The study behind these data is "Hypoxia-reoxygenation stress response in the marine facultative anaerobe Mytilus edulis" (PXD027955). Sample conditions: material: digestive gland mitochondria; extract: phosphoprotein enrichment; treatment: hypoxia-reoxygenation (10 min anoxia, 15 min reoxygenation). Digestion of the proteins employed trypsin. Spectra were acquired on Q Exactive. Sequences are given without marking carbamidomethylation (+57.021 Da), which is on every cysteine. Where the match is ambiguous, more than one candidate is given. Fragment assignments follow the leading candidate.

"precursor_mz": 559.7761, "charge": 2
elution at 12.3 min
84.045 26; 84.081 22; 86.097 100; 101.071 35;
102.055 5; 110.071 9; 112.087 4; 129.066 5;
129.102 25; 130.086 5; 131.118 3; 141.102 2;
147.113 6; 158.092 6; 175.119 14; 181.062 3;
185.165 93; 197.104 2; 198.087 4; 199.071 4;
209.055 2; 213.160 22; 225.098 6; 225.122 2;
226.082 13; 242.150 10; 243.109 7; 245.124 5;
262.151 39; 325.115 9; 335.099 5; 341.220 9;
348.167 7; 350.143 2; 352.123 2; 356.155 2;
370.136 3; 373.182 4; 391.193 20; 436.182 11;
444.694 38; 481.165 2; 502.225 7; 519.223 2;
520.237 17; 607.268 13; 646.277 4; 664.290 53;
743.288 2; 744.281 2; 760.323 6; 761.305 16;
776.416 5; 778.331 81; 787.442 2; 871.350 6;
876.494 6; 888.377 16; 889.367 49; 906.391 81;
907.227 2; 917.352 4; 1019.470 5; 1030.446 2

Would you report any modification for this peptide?
No.

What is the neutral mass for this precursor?
1117.538 Da, the result of (m/z minus 1.00728) times 2.

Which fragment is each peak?
mz,ion
175.119,y(1)
262.151,y(2)
391.193,y(3)
520.237,y(4)
607.268,y(5)
664.290,y(6)
778.331,y(7)
906.391,y(8)
1019.470,y(9)
213.160,b(2)
341.220,b(3)
158.092,y(1)-NH3
245.124,y(2)-NH3
373.182,y(3)-H2O
502.225,y(4)-H2O
646.277,y(6)-H2O
760.323,y(7)-H2O
761.305,y(7)-NH3
888.377,y(8)-H2O
889.367,y(8)-NH3
444.694,y(8)-H2O++
185.165,a(2)
242.150,internal IQ
243.109,internal QN
84.045,E-H2O immonium
86.097,L/I immonium
101.071,Q immonium
102.055,E immonium
112.087,R-NH3 immonium

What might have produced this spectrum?
* VIQNGSEESR (99%)